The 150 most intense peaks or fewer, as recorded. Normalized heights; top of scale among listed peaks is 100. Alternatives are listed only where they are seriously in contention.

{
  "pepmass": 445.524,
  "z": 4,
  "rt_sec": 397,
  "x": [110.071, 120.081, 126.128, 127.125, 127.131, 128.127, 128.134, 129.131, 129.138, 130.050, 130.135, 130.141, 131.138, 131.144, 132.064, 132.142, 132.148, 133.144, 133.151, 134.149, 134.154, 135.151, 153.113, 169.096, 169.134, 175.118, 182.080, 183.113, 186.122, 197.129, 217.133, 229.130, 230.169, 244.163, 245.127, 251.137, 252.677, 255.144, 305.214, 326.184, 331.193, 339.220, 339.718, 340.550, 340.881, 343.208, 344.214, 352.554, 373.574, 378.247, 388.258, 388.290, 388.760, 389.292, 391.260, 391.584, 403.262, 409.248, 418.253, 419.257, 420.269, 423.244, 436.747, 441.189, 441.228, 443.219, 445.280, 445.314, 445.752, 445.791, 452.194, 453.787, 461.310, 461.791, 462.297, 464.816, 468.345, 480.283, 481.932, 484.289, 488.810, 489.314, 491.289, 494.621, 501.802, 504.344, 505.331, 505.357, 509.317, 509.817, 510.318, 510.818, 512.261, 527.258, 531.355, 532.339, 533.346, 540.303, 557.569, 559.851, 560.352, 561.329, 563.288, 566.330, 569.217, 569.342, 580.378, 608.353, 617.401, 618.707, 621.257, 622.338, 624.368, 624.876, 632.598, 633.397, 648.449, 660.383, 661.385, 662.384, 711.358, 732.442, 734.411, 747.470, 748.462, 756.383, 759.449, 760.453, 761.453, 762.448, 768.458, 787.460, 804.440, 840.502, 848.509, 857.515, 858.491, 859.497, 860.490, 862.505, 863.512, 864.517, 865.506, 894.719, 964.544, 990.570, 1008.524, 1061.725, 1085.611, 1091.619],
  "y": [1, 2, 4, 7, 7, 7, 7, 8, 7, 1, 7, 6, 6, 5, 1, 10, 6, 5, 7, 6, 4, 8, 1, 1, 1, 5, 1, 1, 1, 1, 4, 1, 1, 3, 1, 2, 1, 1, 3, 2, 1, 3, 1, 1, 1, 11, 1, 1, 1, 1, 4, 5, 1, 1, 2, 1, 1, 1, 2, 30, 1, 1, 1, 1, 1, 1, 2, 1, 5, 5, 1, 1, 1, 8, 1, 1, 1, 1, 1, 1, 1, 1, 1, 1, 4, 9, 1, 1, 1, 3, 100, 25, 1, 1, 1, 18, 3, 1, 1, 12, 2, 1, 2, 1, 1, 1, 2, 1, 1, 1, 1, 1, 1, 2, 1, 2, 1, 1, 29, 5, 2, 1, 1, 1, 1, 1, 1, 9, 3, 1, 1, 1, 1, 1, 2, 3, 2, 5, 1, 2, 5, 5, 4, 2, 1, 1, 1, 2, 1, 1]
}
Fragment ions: 175.118 -> y1 +R | 343.208 -> y3 +PA | 388.258 -> y4²⁺ +K(tmtpro) | 461.791 -> y5²⁺ +F | 510.318 -> y6²⁺ +P | 340.550 -> y6³⁺ | 559.851 -> y7²⁺ +V | 373.574 -> y7³⁺ | 624.368 -> y8²⁺ +E | 419.257 -> b1 +(tmtpro)-N | 532.339 -> b2 +I | 661.385 -> b3 +E | 760.453 -> b4 +V | 857.515 -> b5 +P | 229.130 -> y2-NH3 | 326.184 -> y3-NH3 | 501.802 -> y6-NH3²⁺ | 391.260 -> a1 | 504.344 -> a2 | 633.397 -> a3 | 169.096 -> internal PA | 169.134 -> internal VP-CO | 197.129 -> internal VP | 217.133 -> internal PF-CO | 245.127 -> internal PF | 580.378 -> internal FK(tmtpro) | 748.462 -> internal FK(tmtpro)PA | 120.081 -> imm(F) | 305.214 -> tag ion | 126.128 -> reporter ion | 127.125 -> reporter ion | 127.131 -> reporter ion | 128.127 -> reporter ion | 128.134 -> reporter ion | 129.131 -> reporter ion | 129.138 -> reporter ion | 130.135 -> reporter ion | 130.141 -> reporter ion | 131.138 -> reporter ion | 131.144 -> reporter ion | 132.142 -> reporter ion | 132.148 -> reporter ion | 133.144 -> reporter ion | 133.151 -> reporter ion | 134.149 -> reporter ion | 134.154 -> reporter ion | 135.151 -> reporter ion | 344.214 -> y3+i | 388.760 -> y4²⁺+i | 462.297 -> y5²⁺+i | 510.818 -> y6²⁺+i | 533.346 -> b2+i | 560.352 -> y7²⁺+i | 662.384 -> b3+i | 761.453 -> b4+i
Proposed peptide: (tmtpro)-NIEVPFK(tmtpro)PAR
How sure: 99%
Modified residues: a TMTpro tag on the N-terminus and a TMTpro tag on K7 | Chemical formula: C70[13C]14H137N17[15N]4O20 | Explained intensity: 77% | Bonds covered: 8 of 9 | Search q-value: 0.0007 | Source protein: Cytoplasmic aconitate hydratase (ACO1, P21399) | Residues: 73-82 | Taxon: Homo sapiens | Observed mass: 1778.067 Da | Order not shown by the fragments: P8-A9

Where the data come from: Derived from Homo sapiens. Conditions of this sample: run type: fraction series; material: spinal cord tissue; extract: high-pH reversed-phase peptide fraction; fraction: 23. Digest: trypsin. How were the spectra acquired? On Orbitrap Astral, using HCD.